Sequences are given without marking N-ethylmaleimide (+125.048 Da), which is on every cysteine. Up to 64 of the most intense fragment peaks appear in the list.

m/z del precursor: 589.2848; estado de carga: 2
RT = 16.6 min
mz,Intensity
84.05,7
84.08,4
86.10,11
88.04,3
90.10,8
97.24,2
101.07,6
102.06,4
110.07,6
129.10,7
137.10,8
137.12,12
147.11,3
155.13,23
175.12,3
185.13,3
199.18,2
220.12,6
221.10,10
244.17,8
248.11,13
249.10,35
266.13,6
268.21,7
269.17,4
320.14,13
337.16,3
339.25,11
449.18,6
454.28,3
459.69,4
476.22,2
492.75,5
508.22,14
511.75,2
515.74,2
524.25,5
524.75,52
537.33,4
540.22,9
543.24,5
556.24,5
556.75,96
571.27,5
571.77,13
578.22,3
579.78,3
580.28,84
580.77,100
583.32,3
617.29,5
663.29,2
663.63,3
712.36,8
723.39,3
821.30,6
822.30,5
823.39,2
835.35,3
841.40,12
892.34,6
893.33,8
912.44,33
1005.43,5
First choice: QHAEEEDALK[Label:13C(6)15N(2)] - high
Mods: a heavy SILAC label on K10
Chemical formula: C42[13C]6H76N12[15N]2O20
Theoretical neutral mass: 1176.5502 Da
Protein: LD29542p (Rbsn-5, Q9VLS5)
Location: 45-54
Residues the ladder does not order: Q1-H2
Fragment assignments:
- y1 +K[Label:13C(6)15N(2)], 155.13
- y2 +L, 268.21
- y3 +A, 339.25
- y4 +D, 454.28
- y5 +E, 583.32
- y6 +E, 712.36
- y7 +E, 841.40
- y8 +A, 912.44
- b2 +QH, 266.13
- b3 +A, 337.16
- y1-H2O, 137.12
- y7-H2O, 823.39
- b2-H2O, 248.11
- b2-NH3, 249.10
- b3-NH3, 320.14
- b4-NH3, 449.18
- b5-NH3, 578.22
- b7-H2O, 821.30
- b7-NH3, 822.30
- b8-H2O, 892.34
- b8-NH3, 893.33
- b9-H2O, 1005.43
- a1, 101.07
- prec-H2O++, 580.28
- prec-NH3++, 580.77
- int. AL, 185.13
- imm. E-H2O, 84.05
- imm. L/I, 86.10
- imm. D, 88.04
- imm. E, 102.06
- imm. H, 110.07

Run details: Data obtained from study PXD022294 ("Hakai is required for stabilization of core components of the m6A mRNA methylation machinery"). Origin (species): Drosophila melanogaster. Sample conditions: strain: S2R+; material: cells; silac mix: Hakai knockdown (heavy) vs lacZ control knockdown (light), forward. Proteolysis was carried out with trypsin. Instrument: Q Exactive Plus (fragmentation by HCD).